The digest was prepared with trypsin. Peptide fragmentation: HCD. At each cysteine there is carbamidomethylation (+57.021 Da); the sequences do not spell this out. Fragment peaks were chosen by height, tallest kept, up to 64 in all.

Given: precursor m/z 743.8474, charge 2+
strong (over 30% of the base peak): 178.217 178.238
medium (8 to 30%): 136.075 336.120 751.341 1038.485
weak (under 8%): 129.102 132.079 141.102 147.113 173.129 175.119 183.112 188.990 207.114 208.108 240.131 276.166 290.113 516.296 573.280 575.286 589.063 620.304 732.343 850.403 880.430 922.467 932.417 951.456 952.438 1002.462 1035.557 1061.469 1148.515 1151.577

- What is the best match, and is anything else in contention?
  GDYLSTVMASGETR
Probability: 99%

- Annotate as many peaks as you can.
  [(136.075, "Imm-Y"), (175.119, "y1+"), (276.166, "y2+"), (336.120, "b3+"), (620.304, "y6+"), (751.341, "y7+"), (850.403, "y8+"), (951.456, "y9+"), (1038.485, "y10+"), (1151.577, "y11+")]